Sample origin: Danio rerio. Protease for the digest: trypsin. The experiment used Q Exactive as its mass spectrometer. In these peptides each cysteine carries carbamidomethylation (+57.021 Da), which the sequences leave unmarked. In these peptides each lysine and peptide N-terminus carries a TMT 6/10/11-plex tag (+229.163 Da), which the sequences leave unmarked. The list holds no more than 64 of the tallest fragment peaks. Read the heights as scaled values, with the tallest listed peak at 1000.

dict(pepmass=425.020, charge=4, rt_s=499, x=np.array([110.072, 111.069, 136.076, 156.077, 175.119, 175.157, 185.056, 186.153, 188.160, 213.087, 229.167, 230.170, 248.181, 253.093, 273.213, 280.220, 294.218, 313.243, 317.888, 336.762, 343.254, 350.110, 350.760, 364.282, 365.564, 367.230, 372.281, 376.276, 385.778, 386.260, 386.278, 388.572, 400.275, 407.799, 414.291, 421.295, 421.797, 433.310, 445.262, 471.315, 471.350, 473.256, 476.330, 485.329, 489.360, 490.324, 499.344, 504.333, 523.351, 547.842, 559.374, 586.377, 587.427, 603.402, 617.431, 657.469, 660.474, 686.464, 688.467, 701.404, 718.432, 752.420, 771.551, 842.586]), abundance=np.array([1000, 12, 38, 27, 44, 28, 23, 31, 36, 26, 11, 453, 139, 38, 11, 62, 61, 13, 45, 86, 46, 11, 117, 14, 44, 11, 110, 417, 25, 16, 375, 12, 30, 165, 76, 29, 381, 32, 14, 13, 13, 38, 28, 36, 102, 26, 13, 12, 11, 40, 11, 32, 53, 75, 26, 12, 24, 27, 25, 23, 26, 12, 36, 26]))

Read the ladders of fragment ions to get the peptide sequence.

Converting the precursor at m/z 425.020 (4+) to neutral mass gives 1696.051 Da.

From the C-terminus, the y series, with water plus one proton (19.018) as its origin:
y1 376.276: +357.258 = K(+229.16)
y2 489.360: +113.084 = L/I
y3 603.402: +114.042 = N
y4 718.432: +115.030 = D
The gap from the last y ion to the whole peptide (MH+) is 978.63, which corresponds to residues left unassigned

b series, read from the N-terminus, starting from a proton (1.007):
b1 587.427: +586.420 = K(+229.16) with the terminal +229.16
b3 771.551: +184.124 = maybe A + L/I; order not shown
b4 842.586: +71.035 = A

From b 842.586, y 718.432 and the neutral mass: 137.05 = H

These steps get as far as K<gap 184.124>AHDNLK, leaving the gaps open. Read L as L or I.

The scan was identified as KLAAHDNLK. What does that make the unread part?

Gap 184.124 -> LA (184.121)
The whole peptide comes to 1696.060 Da, against 1696.051 measured.

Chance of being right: 0.99
Fragment assignments:
* 376.28 = y1
* 489.36 = y2
* 603.40 = y3
* 718.43 = y4
* 587.43 = b1
* 294.22 = b1²⁺
* 350.76 = b2²⁺
* 771.55 = b3
* 386.28 = b3²⁺
* 842.59 = b4
* 421.80 = b4²⁺
* 490.32 = b5²⁺
* 547.84 = b6²⁺
* 365.56 = b6³⁺
* 471.35 = y2-H2O
* 586.38 = y3-NH3
* 701.40 = y4-NH3
* 253.09 = int(HD)
* 110.07 = Imm-H
* 230.17 = whole tag